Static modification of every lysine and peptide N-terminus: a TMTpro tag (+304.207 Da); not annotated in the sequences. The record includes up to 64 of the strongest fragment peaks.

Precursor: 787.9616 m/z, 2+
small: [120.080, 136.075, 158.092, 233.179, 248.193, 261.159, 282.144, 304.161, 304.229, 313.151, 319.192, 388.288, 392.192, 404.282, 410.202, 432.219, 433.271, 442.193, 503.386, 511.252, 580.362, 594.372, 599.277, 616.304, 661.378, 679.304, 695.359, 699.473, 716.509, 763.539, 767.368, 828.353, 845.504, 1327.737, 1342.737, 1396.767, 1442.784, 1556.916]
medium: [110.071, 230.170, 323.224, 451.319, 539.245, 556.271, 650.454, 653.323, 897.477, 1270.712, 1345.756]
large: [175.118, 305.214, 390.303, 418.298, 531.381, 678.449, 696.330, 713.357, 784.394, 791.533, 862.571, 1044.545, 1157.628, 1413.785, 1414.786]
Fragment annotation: 120.08 (immonium F) | 158.09 (y1-NH3) | 175.12 (y1) | 261.16 (int. IF) | 282.14 (int. PPS) | 304.16 (y2) | 305.21 (whole tag) | 313.15 (int. PSQ) | 390.30 (a1) | 410.20 (int. PPSQ) | 418.30 (b1) | 432.22 (y3) | 442.19 (int. PSQE) | 503.39 (a2) | 531.38 (b2) | 539.25 (int. PPSQE) | 599.28 (y5-NH3) | 616.30 (y5) | 650.45 (a3) | 678.45 (b3) | 696.33 (y6-NH3) | 713.36 (y6) | 763.54 (a4) | 767.37 (y7-NH3) | 784.39 (y7) | 791.53 (b4) | 862.57 (b5) | 897.48 (y8) | 1044.55 (y9) | 1157.63 (y10)
Candidate: IIFIAPPSQER [secure, 99%]
Modifications: only the fixed ones
Formula: C67[13C]7H120N16[15N]2O19
Calculated mass: 1573.9153 Da
Precursor mass error: -4.2 ppm
Intensity explained: 71%
Source protein: Protein PALS1 (Pals1, Q9JLB2)
Species: Mus musculus
Order not fixed by the main ion series: P7-S8

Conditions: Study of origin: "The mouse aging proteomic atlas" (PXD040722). The sample was sourced from Mus musculus. Recorded for this sample: strain: C57BL/6J; genotype: wild type; mixed in run: ages 6, 15, 24 and 30 months. Peptides were generated by digestion with trypsin. The measurements were made on Orbitrap Fusion Lumos.